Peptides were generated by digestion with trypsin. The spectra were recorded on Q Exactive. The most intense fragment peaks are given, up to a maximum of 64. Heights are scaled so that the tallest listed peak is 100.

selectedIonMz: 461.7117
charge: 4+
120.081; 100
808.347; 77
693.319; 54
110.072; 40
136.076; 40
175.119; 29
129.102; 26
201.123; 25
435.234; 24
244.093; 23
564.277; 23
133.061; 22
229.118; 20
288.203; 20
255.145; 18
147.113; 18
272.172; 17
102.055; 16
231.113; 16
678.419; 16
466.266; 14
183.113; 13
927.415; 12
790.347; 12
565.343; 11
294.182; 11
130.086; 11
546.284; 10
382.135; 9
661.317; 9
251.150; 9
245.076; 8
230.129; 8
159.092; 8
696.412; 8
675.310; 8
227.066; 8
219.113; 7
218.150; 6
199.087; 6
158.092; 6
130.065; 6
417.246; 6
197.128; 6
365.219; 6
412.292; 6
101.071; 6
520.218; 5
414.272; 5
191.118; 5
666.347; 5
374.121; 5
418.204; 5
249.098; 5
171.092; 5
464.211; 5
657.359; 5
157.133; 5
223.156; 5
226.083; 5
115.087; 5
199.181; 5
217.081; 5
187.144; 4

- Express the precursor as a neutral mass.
  Neutral mass: 1842.818 Da; formula: (m/z − 1.00728) × 4.

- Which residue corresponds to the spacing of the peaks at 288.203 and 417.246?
  A residue mass of 129.043, that of glutamate (E), matches the observed gap of 129.043.

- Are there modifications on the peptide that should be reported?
  None.

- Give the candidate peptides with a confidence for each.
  {"QFFDEHLHEDEEIR": "99%"}

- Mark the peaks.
  175.12  y1
288.20  y2
417.25  y3
546.28  y4
661.32  y5
927.42  y7
464.21  y7++
158.09  y1-NH3
520.22  b4-H2O
101.07  a1
374.12  int EDE
382.14  int DEH
102.06  imm. E
110.07  imm. H
120.08  imm. F

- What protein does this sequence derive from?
  Acireductone dioxygenase (adi1, Q7RXR1), residues 76 to 89.

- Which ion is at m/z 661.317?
  Peak at m/z 661.317, assigned y5: the last 5 residues (DEEIR), charge 1+.

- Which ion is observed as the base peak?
  That peak, m/z 120.081, is imm. F: the immonium ion of phenylalanine.

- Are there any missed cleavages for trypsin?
  The peptide contains none.